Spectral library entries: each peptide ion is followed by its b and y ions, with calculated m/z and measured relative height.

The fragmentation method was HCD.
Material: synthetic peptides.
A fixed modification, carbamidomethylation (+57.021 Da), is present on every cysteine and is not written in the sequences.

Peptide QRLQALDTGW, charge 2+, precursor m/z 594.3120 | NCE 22
205.097 | 883 (y1)
262.119 | 830 (y2)
285.167 | 61 (b2)
355.719 | 17 (b6^2)
363.166 | 367 (y3)
398.251 | 55 (b3)
413.233 | 70 (b7^2)
463.756 | 156 (b8^2)
478.193 | 348 (y4)
492.267 | 179 (b9^2)
526.310 | 257 (b4)
591.277 | 132 (y5)
597.347 | 242 (b5)
662.314 | 142 (y6)
710.431 | 656 (b6)
790.373 | 27 (y7)
825.458 | 617 (b7)
903.457 | 54 (y8)
926.505 | 660 (b8)
983.527 | 999 (b9)

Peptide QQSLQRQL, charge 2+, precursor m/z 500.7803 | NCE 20
132.102 | 132 (y1)
257.124 | 345 (b2)
260.160 | 110 (y2)
329.206 | 17 (y5^2)
344.156 | 41 (b3)
371.204 | 178 (b6^2)
372.722 | 144 (y6^2)
416.262 | 741 (y3)
435.233 | 207 (b7^2)
436.751 | 61 (y7^2)
457.241 | 71 (b4)
544.320 | 999 (y4)
585.299 | 27 (b5)
657.404 | 248 (y5)
741.400 | 65 (b6)
744.436 | 901 (y6)
872.495 | 35 (y7)

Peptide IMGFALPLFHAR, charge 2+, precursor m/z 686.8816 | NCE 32
175.119 | 26 (y1)
245.132 | 101 (b2)
246.156 | 23 (y2)
302.153 | 129 (b3)
370.714 | 63 (y6^2)
383.215 | 48 (y3)
449.222 | 17 (b4)
520.259 | 68 (b5)
530.283 | 43 (y4)
536.309 | 12 (y9^2)
564.819 | 16 (y10^2)
630.340 | 20 (y11^2)
633.343 | 13 (b6)
643.367 | 18 (y5)
740.420 | 999 (y6)
853.504 | 242 (y7)
924.541 | 284 (y8)
1071.610 | 70 (y9)
1128.631 | 479 (y10)
1259.672 | 62 (y11)

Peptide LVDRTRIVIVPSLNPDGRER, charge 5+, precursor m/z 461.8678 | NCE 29
175.119 | 78 (y1)
213.160 | 8 (b2)
243.793 | 35 (y6^3)
259.146 | 351 (y4^2)
304.162 | 10 (y2)
316.659 | 34 (y5^2)
318.535 | 21 (b8^3)
365.186 | 400 (y6^2)
371.222 | 23 (b6^2)
380.863 | 199 (y10^3)
422.207 | 393 (y7^2)
427.764 | 34 (b7^2)
477.298 | 421 (b8^2)
478.749 | 214 (y8^2)
517.284 | 61 (y4)
522.265 | 401 (y9^2)
533.840 | 999 (b9^2)
570.791 | 729 (y10^2)
583.374 | 755 (b10^2)
631.901 | 14 (b11^2)
675.417 | 317 (b12^2)
729.364 | 18 (y6)
731.959 | 59 (b13^2)
788.980 | 10 (b14^2)
953.589 | 8 (b8)

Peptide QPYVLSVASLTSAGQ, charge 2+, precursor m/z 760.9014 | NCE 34
147.076 | 999 (y1)
204.098 | 551 (y2)
275.135 | 102 (y3)
362.167 | 80 (y4)
787.435 | 75 (b7)
945.504 | 93 (b9)

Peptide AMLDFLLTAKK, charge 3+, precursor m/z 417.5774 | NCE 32
147.113 | 193 (y1)
203.085 | 430 (b2)
224.150 | 40 (y4^2)
275.208 | 402 (y2)
280.692 | 39 (y5^2)
316.169 | 36 (b3)
337.234 | 18 (y6^2)
346.245 | 360 (y3)
410.768 | 134 (y7^2)
431.196 | 88 (b4)
447.293 | 951 (y4)
468.282 | 96 (y8^2)
524.824 | 108 (y9^2)
560.377 | 999 (y5)
578.264 | 60 (b5)
673.461 | 531 (y6)
691.348 | 11 (b6)
820.529 | 443 (y7)
935.556 | 498 (y8)
1048.640 | 42 (y9)

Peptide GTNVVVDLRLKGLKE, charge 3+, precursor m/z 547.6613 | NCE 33
148.060 | 30 (y1)
159.076 | 116 (b2)
273.119 | 144 (b3)
276.155 | 120 (y2)
372.188 | 76 (b4)
389.239 | 10 (y3)
446.261 | 61 (y4)
471.256 | 15 (b5)
478.816 | 408 (y8^2)
536.330 | 117 (y9^2)
570.325 | 3 (b6)
574.356 | 12 (y5)
585.864 | 520 (y10^2)
635.398 | 999 (y11^2)
683.414 | 4 (b13^2)
684.932 | 281 (y12^2)
687.440 | 11 (y6)
741.954 | 317 (y13^2)
843.541 | 7 (y7)
956.625 | 29 (y8)
1071.652 | 39 (y9)
1170.720 | 43 (y10)
1269.789 | 28 (y11)